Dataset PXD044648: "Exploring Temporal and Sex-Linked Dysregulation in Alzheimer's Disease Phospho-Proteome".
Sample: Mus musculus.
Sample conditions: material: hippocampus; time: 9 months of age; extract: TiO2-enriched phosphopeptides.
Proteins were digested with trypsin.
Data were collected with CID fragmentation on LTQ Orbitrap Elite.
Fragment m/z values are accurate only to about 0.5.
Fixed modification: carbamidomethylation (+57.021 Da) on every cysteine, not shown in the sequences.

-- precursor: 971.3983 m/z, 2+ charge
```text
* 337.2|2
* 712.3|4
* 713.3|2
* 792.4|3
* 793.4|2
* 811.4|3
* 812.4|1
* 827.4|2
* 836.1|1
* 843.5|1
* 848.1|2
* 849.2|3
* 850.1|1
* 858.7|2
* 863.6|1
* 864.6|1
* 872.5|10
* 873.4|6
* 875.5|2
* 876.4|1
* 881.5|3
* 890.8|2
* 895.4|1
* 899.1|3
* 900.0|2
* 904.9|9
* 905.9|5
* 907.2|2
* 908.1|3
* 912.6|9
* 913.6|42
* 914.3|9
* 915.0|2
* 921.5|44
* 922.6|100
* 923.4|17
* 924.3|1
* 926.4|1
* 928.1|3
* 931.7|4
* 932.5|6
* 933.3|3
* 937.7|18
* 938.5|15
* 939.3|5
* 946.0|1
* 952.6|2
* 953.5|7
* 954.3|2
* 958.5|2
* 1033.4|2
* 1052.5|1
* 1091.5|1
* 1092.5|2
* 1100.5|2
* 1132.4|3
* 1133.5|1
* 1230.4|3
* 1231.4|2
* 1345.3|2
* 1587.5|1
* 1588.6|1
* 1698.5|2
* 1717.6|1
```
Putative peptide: none found